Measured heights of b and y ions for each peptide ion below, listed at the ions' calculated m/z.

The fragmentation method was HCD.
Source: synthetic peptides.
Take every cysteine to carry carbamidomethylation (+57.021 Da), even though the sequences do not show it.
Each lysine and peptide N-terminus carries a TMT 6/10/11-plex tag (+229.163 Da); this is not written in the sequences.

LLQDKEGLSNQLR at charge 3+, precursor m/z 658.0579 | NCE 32
{175.119, 40} [y1]
{343.254, 20} [b1]
{593.366, 20} [b6++]
{637.375, 100} [y9++]
{699.424, 60} [b4]
{778.956, 20} [b10++]
{787.442, 20} [y7]
{815.460, 40} [y12++]
{842.985, 20} [b11++]
{899.527, 40} [b12++]

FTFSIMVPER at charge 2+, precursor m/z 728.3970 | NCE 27
{175.119, 100} [y1]
{377.239, 67} [b1]
{401.214, 33} [y3]
{1055.580, 33} [b7]

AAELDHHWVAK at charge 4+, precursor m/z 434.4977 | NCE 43
{301.207, 58} [b1]
{372.244, 60} [b2]
{376.276, 59} [y1]
{433.732, 10} [b6++]
{435.263, 2} [y5++]
{447.313, 100} [y2]
{501.287, 45} [b3]
{546.381, 19} [y3]
{614.371, 7} [b4]
{729.398, 58} [b5]
{732.461, 8} [y4]
{866.457, 20} [b6]

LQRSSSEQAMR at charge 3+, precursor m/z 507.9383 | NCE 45
{175.119, 100} [y1]
{306.159, 13} [y2]
{314.211, 10} [b3++]
{343.254, 40} [b1]
{377.197, 20} [y3]
{444.759, 10} [b6++]
{471.313, 28} [b2]
{505.255, 30} [y4]
{509.280, 56} [b7++]
{573.309, 48} [b8++]
{608.828, 3} [b9++]
{634.298, 13} [y5]
{674.348, 7} [b10++]
{721.330, 19} [y6]
{808.362, 15} [y7]
{895.394, 23} [y8]
{1017.553, 5} [b7]

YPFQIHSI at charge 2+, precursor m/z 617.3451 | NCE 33
{110.071, 98} [Imm-H]
{132.102, 1} [y1]
{219.134, 5} [y2]
{356.193, 46} [y3]
{393.234, 33} [b1]
{469.277, 5} [y4]
{490.286, 3} [b2]
{508.282, 38} [b6++]
{551.798, 32} [b7++]
{637.355, 20} [b3]
{765.413, 100} [b4]
{841.457, 5} [y7]
{878.497, 95} [b5]
{1015.556, 2} [b6]

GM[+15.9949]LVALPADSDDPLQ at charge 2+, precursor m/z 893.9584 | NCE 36
{147.076, 53} [y1]
{260.160, 25} [y2]
{287.192, 3} [b1]
{357.213, 55} [y3]
{434.227, 8} [b2]
{472.240, 6} [y4]
{547.311, 21} [b3]
{646.380, 47} [b4]
{717.417, 100} [b5]
{830.501, 98} [b6]
{957.416, 6} [y9]
{998.591, 5} [b8]
{1113.618, 4} [b9]
{1315.677, 3} [b11]
{1430.703, 9} [b12]

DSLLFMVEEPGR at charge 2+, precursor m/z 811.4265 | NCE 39
{175.119, 24} [y1]
{232.140, 2} [y2]
{329.193, 100} [y3]
{345.197, 29} [b1]
{432.229, 26} [b2]
{458.236, 21} [y4]
{545.313, 29} [b3]
{587.278, 4} [y5]
{658.397, 31} [b4]
{686.347, 5} [y6]
{805.466, 30} [b5]
{817.387, 7} [y7]
{936.506, 17} [b6]
{964.456, 10} [y8]
{1035.575, 7} [b7]
{1077.540, 7} [y9]
{1164.617, 7} [b8]
{1190.624, 3} [y10]
{1277.656, 9} [y11]
{1293.660, 5} [b9]